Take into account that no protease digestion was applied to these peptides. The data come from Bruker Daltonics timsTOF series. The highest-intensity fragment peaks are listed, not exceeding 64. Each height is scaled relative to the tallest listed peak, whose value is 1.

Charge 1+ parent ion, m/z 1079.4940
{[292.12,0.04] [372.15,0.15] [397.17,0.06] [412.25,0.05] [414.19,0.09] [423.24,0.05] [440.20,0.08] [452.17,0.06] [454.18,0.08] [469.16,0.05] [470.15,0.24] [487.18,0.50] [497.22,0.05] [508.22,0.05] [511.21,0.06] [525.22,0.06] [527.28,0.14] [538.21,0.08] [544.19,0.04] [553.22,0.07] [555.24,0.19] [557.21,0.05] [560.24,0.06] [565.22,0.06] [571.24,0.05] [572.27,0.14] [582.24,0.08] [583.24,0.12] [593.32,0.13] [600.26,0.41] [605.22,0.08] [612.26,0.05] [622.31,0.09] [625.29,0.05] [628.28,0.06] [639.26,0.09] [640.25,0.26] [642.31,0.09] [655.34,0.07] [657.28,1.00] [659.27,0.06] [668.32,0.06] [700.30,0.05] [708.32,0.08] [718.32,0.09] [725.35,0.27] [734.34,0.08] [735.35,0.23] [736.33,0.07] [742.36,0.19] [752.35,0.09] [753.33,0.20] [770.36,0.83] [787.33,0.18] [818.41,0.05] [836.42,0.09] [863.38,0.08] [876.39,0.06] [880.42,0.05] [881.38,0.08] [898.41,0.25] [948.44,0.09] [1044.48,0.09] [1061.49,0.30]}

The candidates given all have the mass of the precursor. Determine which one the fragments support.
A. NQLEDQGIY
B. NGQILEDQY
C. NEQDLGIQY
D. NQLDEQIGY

C - NEQDLGIQY. The b and y ions that match come to 2 for A, 3 for B, 8 for C and 2 for D.

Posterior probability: 99%
Matched peaks: 292.12 (y2-H2O) | 372.15 (b3) | 412.25 (internal-LGIQ) | 414.19 (internal-QDLG) | 469.16 (b4-H2O) | 470.15 (b4-NH3) | 487.18 (b4) | 572.27 (a5) | 582.24 (b5-H2O) | 583.24 (b5-NH3) | 593.32 (y5) | 600.26 (b5) | 639.26 (b6-H2O) | 640.25 (b6-NH3) | 657.28 (b6) | 742.36 (a7) | 752.35 (b7-H2O) | 753.33 (b7-NH3) | 770.36 (b7) | 818.41 (y7-H2O) | 836.42 (y7) | 880.42 (b8-H2O) | 881.38 (b8-NH3) | 898.41 (b8) | 1061.49 (parent-H2O)
Apparently also in the isolation window: SEEITTGSAW (1+, m/z 1080.48): 560.24 (b5) | 718.32 (b7) | 735.35 (y7) | 876.39 (b9)